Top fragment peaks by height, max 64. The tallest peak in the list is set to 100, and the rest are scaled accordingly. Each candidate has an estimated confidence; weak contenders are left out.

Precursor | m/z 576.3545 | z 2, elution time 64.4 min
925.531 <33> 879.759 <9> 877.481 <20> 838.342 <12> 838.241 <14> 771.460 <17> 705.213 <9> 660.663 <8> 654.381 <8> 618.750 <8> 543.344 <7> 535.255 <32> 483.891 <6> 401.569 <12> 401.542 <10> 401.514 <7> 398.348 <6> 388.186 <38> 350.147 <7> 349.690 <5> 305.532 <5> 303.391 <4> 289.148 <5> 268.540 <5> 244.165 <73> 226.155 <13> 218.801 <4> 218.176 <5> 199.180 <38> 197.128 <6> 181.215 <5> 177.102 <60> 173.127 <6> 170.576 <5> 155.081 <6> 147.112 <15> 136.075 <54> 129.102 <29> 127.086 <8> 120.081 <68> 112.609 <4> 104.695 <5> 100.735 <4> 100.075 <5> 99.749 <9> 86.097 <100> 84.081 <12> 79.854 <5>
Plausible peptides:
1. LIGPLDSVLPK, probability 99%
Formula: C54H94N12O15
Monoisotopic mass: 1150.6962 Da
Precursor error: -1.5 ppm
Explained intensity: 41%
Bond coverage: 5 of 10
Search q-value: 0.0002
Protein: Nuclear protein localization, putative (C4Q7T4)
Location: 294-304
Neutral mass: 1150.694 Da
Annotated peaks: y1 (147.112), y2 (244.165), y5 (543.344), y7 (771.460), y9 (925.531), y1-H2O (129.102), y2-H2O (226.155), a2 (199.180), immonium K-NH3 (84.081), immonium L/I (86.097)

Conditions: organism=Schistosoma mansoni. Sample conditions: material: esophageal fragment of adult worm; time: adult, 45 days after mouse infection. Proteolysis was carried out with trypsin. Instrument | Q Exactive HF.